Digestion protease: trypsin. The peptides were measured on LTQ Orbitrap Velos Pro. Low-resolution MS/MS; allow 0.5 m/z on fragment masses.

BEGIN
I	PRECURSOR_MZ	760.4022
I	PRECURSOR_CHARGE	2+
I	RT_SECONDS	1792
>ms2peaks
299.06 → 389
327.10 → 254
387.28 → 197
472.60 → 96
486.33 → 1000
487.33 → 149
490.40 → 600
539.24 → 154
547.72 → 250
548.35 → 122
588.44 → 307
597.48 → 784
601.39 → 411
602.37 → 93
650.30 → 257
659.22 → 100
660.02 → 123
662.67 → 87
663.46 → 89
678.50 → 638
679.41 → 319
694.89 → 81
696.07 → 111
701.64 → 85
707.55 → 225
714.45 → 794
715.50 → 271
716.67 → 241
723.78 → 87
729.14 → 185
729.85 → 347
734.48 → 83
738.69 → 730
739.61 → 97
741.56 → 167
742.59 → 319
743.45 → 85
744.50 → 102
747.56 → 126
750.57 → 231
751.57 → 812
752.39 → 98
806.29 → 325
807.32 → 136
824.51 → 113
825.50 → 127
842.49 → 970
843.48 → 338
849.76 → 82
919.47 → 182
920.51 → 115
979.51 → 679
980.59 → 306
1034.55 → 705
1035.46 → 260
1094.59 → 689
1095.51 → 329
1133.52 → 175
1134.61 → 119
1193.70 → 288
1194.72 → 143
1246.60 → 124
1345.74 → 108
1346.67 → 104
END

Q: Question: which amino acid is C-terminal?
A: R, that is, arginine.

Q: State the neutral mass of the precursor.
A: It comes to 1518.790 Da, via (m/z − 1.00728) × 2.

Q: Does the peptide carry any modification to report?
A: None to report.

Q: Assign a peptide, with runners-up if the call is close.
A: YYVDHQLDVIVR (confidence 99%)

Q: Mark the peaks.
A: 299.06 is a_2, 327.10 is b_2, 387.28 is y_3, 486.33 is y_4, 487.33 is y_4 13C, 490.40 is y_8++, 547.72 is y_9++, 597.48 is y_10++, 601.39 is y_5, 602.37 is y_5 13C, 650.30 is a_5, 714.45 is y_6, 715.50 is y_6 13C, 751.57 is precursor-H2O++, 806.29 is b_6, 807.32 is b_6 13C, 824.51 is y_7-H2O, 825.50 is y_7-NH3, 842.49 is y_7, 843.48 is y_7 13C, 919.47 is b_7, 920.51 is b_7 13C, 979.51 is y_8, 980.59 is y_8 13C, 1034.55 is b_8, 1035.46 is b_8 13C, 1094.59 is y_9, 1095.51 is y_9 13C, 1133.52 is b_9, 1134.61 is b_9 13C, 1193.70 is y_10, 1194.72 is y_10 13C, 1246.60 is b_10, 1345.74 is b_11, 1346.67 is b_11 13C

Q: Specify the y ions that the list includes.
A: y3, y4, y5, y6, y7, y8, y9 and y10.